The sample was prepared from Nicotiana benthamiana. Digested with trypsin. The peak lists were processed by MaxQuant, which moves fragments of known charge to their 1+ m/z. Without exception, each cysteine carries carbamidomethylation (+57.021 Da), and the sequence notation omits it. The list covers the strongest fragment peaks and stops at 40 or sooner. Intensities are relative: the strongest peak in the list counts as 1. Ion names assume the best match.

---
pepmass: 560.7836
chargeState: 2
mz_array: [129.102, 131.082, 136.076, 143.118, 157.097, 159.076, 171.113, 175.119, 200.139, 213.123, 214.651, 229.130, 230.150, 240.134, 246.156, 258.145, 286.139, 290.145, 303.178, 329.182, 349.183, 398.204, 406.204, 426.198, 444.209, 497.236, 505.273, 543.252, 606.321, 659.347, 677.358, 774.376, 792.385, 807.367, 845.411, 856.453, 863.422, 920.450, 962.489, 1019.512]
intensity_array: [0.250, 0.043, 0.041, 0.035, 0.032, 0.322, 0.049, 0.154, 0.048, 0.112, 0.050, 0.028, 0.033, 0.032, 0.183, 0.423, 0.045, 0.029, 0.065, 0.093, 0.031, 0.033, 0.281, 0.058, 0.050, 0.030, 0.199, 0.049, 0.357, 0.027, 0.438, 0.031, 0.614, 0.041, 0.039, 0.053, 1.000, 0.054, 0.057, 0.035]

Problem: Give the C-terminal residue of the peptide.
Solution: Arginine, i.e. R.

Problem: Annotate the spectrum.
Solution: int(GV-CO) = 129.102, a2 = 131.082, int(VA-CO) = 143.118, int(GV) = 157.097, b2 = 159.076, int(VA) = 171.113, y1 = 175.119, a3 = 230.150, b3-H2O = 240.134, b3 = 258.145, int(VAD) = 286.139, b4 = 329.182, y3 = 349.183, y4 = 406.204, b5-H2O = 426.198, b5 = 444.209, b6-H2O = 497.236, y5 = 505.273, y6 = 606.321, y7-H2O = 659.347, y7 = 677.358, y8-H2O = 774.376, y8 = 792.385, y9-H2O = 845.411, y9 = 863.422, y10 = 962.489, y11 = 1019.512

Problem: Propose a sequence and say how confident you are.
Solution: {"TGVADATVGSSR": 0.99}

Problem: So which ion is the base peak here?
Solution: m/z 863.422, ion y9, the last 9 residues (ADATVGSSR), charge 1+.

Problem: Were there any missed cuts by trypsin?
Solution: Count: 0.

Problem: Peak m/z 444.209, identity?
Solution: At m/z 444.209 the ion is b5, which denotes the first 5 residues (TGVAD), charge 1+.

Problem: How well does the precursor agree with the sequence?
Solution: Calculated m/z 560.7833 implies an error of +0.6 ppm.